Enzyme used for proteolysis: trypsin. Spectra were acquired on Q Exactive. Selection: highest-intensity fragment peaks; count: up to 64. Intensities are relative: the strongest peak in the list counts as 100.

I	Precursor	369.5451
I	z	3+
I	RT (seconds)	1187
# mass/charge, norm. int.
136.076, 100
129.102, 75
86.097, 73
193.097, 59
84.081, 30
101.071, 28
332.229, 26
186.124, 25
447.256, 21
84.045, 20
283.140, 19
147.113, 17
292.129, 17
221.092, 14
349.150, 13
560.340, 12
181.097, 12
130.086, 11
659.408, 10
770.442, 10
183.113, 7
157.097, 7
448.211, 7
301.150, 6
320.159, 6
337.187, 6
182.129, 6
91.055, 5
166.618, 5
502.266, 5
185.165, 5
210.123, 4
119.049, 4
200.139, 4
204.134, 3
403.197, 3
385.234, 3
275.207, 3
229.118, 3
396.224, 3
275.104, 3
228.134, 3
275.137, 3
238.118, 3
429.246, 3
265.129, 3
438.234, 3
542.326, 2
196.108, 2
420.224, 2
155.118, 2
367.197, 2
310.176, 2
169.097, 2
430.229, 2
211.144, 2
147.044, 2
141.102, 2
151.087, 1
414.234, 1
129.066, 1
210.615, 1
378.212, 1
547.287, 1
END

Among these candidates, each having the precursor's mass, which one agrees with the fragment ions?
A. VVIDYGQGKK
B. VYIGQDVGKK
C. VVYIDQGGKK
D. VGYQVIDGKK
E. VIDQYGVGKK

The answer is D, VGYQVIDGKK. Matched ions (b and y): 4 for A, 4 for B, 4 for C, 10 for D and 4 for E.

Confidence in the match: 99%
Annotation: 84.05 immonium Q-NH3, 84.08 immonium K-NH3, 86.10 immonium L/I, 101.07 immonium Q, 129.10 a2, 130.09 y1-NH3, 136.08 immonium Y, 147.11 y1, 157.10 b2, 166.62 y3^2, 186.12 int GK, 193.10 int GY-CO, 200.14 int QV-CO, 221.09 int GY, 228.13 int QV, 229.12 int ID, 275.21 y2, 292.13 int YQ, 301.15 int DGK, 320.16 b3, 332.23 y3, 349.15 int GYQ, 385.23 y7-H2O^2, 414.23 int IDGK, 429.25 y4-H2O, 430.23 y4-NH3, 447.26 y4, 542.33 y5-H2O, 547.29 b5, 560.34 y5, 659.41 y6, 770.44 y7-NH3